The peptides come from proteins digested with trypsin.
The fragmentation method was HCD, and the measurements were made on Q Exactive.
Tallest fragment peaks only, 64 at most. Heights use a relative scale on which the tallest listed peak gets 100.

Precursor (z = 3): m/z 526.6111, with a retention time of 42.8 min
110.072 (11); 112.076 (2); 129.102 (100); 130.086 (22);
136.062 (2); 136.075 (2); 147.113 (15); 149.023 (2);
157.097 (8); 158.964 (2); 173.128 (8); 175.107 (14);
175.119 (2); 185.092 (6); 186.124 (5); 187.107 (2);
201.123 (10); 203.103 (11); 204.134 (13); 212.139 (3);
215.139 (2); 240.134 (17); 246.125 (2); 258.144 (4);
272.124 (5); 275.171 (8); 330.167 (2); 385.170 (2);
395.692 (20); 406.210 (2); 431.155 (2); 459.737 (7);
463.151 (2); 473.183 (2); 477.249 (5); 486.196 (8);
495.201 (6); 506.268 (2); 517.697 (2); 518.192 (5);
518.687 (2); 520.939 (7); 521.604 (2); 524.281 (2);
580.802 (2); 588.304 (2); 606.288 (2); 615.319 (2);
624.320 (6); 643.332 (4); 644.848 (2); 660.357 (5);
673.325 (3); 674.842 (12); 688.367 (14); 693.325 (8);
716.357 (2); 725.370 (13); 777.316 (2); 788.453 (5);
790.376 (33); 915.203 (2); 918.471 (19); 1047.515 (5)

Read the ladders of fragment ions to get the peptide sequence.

A neutral mass of 1576.811 Da follows from the precursor at m/z 526.6111 with charge 3+.

From a start of water plus a proton (19.018), the y ions read from the C-terminal end:
y1 147.113: +128.095 = K
y2 204.134: +57.021 = G
y3 275.171: +71.037 = A
y4 406.210: +131.039 = M
y5 477.249: +71.039 = A
y6 606.288: +129.039 = E
y7 693.325: +87.037 = S
y8 790.376: +97.051 = P
y9 918.471: +128.095 = K
y10 1047.515: +129.044 = E
What is left from the last y ion to MH+: 530.30 = an unassigned stretch

From the N-terminus, the b series, with one proton (1.007) as its origin:
b? 660.357: +659.350 = an unassigned stretch
b? 788.453: +128.096 = K

Result: {530.30}EKPSEAMAGK, incomplete where a mass is shown.

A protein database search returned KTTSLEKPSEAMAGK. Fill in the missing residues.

530.30 Da is KTTSL, whose residues add up to 530.306.
The peptide's calculated mass is 1576.813 Da.

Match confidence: secure
What each peak is:
147.11: y_1
204.13: y_2
275.17: y_3
406.21: y_4
477.25: y_5
606.29: y_6
693.33: y_7
790.38: y_8
395.69: y_8++
918.47: y_9
459.74: y_9++
1047.52: y_10
580.80: y_11++
624.32: y_12++
674.84: y_13++
725.37: y_14++
660.36: b_6
788.45: b_7
716.36: b_14++
129.10: y_1-H2O
130.09: y_1-NH3
186.12: y_2-H2O
187.11: y_2-NH3
258.14: y_3-NH3
615.32: y_12-H2O++
212.14: b_2-H2O
157.10: b_3-H2O++
643.33: b_6-NH3
520.94: precursor-NH3+++
173.13: int(SL-CO)
175.11: int(TT-CO)
185.09: int(PS)
201.12: int(SL)
203.10: int(TT)
330.17: int(SLE)
385.17: int(PSEA)